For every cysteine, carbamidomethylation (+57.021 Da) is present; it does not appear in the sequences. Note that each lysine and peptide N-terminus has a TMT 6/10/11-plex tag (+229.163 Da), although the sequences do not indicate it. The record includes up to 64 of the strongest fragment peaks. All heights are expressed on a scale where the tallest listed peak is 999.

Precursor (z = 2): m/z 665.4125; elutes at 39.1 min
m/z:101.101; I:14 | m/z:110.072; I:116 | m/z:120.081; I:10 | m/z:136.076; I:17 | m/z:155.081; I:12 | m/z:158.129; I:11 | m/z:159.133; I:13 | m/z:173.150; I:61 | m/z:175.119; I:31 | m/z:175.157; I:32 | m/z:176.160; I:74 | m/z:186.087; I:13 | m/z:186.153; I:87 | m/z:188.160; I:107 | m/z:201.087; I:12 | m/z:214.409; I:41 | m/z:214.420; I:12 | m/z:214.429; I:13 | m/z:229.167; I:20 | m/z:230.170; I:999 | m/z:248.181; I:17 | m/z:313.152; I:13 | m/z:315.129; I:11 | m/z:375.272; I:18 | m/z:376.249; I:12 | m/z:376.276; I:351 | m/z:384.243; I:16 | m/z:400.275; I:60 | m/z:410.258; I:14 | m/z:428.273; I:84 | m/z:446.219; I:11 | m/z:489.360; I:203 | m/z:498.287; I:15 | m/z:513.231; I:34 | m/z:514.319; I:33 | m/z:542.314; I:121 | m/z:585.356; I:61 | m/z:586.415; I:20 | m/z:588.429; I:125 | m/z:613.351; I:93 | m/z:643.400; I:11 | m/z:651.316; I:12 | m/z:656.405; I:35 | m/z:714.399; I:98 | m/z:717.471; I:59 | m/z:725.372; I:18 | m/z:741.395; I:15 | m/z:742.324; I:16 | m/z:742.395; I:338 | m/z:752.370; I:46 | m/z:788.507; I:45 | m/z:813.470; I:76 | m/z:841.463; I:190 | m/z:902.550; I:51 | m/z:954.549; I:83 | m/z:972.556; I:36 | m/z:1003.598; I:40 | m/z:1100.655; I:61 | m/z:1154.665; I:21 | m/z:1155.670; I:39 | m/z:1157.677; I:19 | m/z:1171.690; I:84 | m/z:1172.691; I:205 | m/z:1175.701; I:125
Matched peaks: y1 +K (376.276); y2 +L (489.360); y3 +V (588.429); y4 +E (717.471); y5 +A (788.507); y6 +N (902.550); y7 +T (1003.598); b2 +PT (428.273); b3 +N (542.314); b4 +A (613.351); b5 +E (742.395); b6 +V (841.463); b7 +L (954.549); b2-H2O (410.258); b5-NH3 (725.372); a2 (400.275); a3 (514.319); a4 (585.356); a5 (714.399); a6 (813.470); prec-H2O²⁺ (656.405); internal NA (186.087); internal AE (201.087); internal NAE (315.129); cleaved tag (230.170)
Leading candidate: PTNAEVLK, confident
Mods: only the fixed ones; Chemical formula: C54[13C]8H106N12[15N]2O17; Bond coverage: 7 of 7; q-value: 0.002; Measured neutral mass: 1328.810 Da; Specificity: one end was not made by the enzyme

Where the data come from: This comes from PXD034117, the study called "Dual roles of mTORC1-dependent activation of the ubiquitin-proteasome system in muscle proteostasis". Species of origin: Mus musculus. The sample: material: skeletal muscle. The enzyme used for digestion was trypsin. Spectra from Q Exactive HF.